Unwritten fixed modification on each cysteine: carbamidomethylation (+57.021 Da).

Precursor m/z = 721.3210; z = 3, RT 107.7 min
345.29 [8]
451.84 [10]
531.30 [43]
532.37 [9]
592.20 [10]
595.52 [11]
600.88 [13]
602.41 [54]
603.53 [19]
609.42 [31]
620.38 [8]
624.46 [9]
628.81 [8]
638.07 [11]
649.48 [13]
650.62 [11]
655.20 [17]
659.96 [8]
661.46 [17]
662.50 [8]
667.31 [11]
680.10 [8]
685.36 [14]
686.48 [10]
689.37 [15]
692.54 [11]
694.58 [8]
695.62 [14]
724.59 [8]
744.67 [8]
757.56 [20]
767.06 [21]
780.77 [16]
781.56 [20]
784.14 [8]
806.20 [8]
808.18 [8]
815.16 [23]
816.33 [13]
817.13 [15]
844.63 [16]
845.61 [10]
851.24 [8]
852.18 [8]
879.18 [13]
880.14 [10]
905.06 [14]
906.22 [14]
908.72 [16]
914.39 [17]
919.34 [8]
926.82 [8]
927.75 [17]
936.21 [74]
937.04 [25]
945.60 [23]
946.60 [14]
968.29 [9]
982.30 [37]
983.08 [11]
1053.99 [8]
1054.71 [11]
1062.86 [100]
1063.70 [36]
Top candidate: not identified

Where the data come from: Species in the dataset: Mesomycoplasma hyopneumoniae 232 and Mycoplasma feriruminatoris. Enzyme used for proteolysis: trypsin. Instrument: LTQ Orbitrap Velos; fragmentation: CID. Expect fragment mass errors of up to 0.5 m/z.